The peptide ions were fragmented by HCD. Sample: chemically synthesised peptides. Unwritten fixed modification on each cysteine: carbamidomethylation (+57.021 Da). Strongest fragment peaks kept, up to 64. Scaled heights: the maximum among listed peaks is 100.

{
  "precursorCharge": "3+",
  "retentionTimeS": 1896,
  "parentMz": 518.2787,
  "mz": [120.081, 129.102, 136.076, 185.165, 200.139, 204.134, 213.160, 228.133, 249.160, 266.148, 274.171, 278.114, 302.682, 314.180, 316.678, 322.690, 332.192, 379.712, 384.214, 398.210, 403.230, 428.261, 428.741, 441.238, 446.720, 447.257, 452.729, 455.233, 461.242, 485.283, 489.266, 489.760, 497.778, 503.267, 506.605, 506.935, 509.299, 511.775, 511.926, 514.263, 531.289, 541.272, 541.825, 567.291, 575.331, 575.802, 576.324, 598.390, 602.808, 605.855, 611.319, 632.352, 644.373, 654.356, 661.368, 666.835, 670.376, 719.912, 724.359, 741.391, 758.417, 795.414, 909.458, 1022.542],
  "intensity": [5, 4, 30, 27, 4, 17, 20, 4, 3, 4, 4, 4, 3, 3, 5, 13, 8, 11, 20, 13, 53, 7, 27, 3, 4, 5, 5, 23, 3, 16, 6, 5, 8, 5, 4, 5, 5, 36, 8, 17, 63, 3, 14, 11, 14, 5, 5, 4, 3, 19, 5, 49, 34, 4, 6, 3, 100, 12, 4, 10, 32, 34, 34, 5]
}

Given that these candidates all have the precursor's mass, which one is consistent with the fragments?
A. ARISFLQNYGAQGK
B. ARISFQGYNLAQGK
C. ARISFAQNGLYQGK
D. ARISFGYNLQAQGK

D, peptide ARISFGYNLQAQGK.

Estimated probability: 99%
Annotated peaks:
120.081 immonium F
129.102 y1-H2O
136.076 immonium Y
200.139 internal NL-CO
204.134 y2
228.133 internal NL
266.148 y5 2+
278.114 internal YN
314.180 y6-NH3 2+
316.678 b6 2+
322.690 y6 2+
332.192 y3
379.712 y7 2+
398.210 b7 2+
403.230 y4
428.261 b4
446.720 b8-NH3 2+
452.729 y8-NH3 2+
455.233 b8 2+
461.242 y8 2+
489.760 y9 2+
503.267 b9-NH3 2+
511.775 b9 2+
514.263 y5-NH3
531.289 y5
567.291 b10-NH3 2+
575.331 b5
575.802 b10 2+
602.808 b11-NH3 2+
611.319 b11 2+
632.352 b6
644.373 y6
666.835 b12-NH3 2+
741.391 y13 2+
758.417 y7
795.414 b7
909.458 b8
1022.542 b9